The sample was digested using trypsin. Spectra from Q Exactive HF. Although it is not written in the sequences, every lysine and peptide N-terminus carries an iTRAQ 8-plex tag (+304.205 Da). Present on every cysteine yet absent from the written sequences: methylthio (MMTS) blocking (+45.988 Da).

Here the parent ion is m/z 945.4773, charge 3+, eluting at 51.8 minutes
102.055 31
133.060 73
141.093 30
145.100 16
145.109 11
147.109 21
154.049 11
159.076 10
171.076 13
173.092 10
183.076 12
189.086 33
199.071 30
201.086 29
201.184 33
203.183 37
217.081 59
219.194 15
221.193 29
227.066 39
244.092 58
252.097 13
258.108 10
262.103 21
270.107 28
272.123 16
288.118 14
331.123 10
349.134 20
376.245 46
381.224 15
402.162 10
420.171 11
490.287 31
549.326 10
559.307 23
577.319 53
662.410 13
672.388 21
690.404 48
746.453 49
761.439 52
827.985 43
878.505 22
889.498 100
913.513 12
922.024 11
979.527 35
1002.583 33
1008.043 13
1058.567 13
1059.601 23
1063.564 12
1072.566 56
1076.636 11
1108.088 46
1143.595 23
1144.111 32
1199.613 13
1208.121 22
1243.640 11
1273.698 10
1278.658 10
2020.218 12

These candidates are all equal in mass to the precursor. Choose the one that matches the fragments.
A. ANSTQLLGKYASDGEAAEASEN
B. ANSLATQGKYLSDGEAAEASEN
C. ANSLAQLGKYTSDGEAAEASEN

The answer is C. The b and y ion matches total 16 for A, 18 for B and 23 for C.

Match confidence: firm, 99%
Peak labels:
* 102.055 = imm E
* 133.060 = y1
* 159.076 = internal AS
* 171.076 = internal TS-H2O
* 173.092 = internal EA-CO
* 183.076 = internal EA-H2O
* 189.086 = internal TS
* 199.071 = internal SE-H2O
* 201.086 = internal EA
* 217.081 = internal SE
* 244.092 = y2-H2O
* 258.108 = internal GEA
* 262.103 = y2
* 270.107 = internal EAS-H2O
* 272.123 = internal EAA
* 288.118 = internal EAS
* 331.123 = y3-H2O
* 349.134 = y3
* 376.245 = b1
* 402.162 = y4-H2O
* 420.171 = y4
* 490.287 = b2
* 549.326 = a3
* 559.307 = b3-H2O
* 577.319 = b3
* 662.410 = a4
* 672.388 = b4-H2O
* 690.404 = b4
* 746.453 = b9++
* 761.439 = b5
* 827.985 = b10++
* 878.505 = b11++
* 889.498 = b6
* 913.513 = b12-NH3++
* 922.024 = b12++
* 979.527 = b13++
* 1002.583 = b7
* 1008.043 = b14++
* 1059.601 = b8
* 1063.564 = b15-H2O++
* 1072.566 = b15++
* 1108.088 = b16++
* 1143.595 = b17++
* 1199.613 = b18-NH3++
* 1208.121 = b18++
* 1243.640 = b19++
* 1278.658 = b20-NH3++